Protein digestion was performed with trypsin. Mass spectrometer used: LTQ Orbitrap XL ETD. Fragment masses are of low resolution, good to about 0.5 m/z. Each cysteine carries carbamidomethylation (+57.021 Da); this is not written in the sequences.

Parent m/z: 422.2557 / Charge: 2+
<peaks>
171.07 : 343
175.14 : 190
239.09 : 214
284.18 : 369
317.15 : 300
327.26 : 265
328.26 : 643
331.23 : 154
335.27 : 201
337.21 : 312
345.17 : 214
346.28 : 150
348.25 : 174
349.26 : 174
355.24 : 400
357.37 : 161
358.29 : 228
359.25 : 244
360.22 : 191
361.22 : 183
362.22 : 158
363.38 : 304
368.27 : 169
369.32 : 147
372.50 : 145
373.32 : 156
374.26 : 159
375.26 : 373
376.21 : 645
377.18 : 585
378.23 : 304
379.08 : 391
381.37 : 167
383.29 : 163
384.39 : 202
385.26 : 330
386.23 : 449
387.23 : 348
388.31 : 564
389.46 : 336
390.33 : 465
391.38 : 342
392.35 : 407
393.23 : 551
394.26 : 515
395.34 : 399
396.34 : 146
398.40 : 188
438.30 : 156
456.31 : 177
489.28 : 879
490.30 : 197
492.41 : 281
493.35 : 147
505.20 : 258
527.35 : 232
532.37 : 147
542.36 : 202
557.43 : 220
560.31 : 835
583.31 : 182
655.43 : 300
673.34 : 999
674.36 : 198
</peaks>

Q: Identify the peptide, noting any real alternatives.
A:
1) VALATAAAR (firm, 99%)

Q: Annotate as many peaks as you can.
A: y(7) (673.34) | y(5) (489.28) | y(6) (560.31) | y(4) (388.31) | b(4) (355.24) | b(3) (284.18) | b(2) (171.07) | y(7)²⁺ or b(4)-H2O (337.21) | y(3) (317.15) | b(6) (527.35) | y(7) M+1 (674.36) | y(5) M+1 (490.30) | y(1) (175.14) | b(5) (456.31) | b(5)-H2O (438.30)

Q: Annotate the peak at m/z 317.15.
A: The peak at m/z 317.15 belongs to y(3), i.e. the last 3 residues (AAR), charge 1+.